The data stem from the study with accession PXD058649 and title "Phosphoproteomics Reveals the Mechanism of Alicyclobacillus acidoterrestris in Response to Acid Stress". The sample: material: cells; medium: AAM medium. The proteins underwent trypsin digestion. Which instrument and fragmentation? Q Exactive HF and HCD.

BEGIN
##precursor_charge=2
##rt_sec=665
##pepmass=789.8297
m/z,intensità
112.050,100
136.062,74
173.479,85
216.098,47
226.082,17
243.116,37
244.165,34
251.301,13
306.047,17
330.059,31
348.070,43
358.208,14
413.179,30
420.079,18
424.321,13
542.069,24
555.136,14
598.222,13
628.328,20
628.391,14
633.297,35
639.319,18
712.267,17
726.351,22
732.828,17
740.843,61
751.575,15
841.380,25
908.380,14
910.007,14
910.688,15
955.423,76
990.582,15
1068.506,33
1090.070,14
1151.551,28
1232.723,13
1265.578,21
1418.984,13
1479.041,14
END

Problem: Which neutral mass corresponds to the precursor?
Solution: By the relation M = (m/z − 1.00728) × 2, M is 1577.645 Da.

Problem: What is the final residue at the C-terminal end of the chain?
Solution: K, that is, lysine.

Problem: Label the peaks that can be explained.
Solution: 244.17 y2; 358.21 y3; 639.32 y6; 726.35 y7; 841.38 y8; 955.42 y9; 1068.51 y10; 216.10 b2; 1151.55 y11-H3PO4; 1265.58 y12-H3PO4; 633.30 y12-H3PO4^2; 413.18 b4-H3PO4; 740.84 precursor-H3PO4^2

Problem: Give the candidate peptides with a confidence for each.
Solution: SQNT[Phospho]LNDSSGHNPK
Match confidence: confident

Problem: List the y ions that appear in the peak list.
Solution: y2, y3, y6, y7, y8, y9 and y10.

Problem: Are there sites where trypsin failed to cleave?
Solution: Missed cleavages: none.

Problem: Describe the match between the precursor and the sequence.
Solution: Computed m/z 789.8308, giving -1.4 ppm error.

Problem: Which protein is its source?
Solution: DoxX family protein (K1I37_12860, T0BYD4), residues 166 to 179.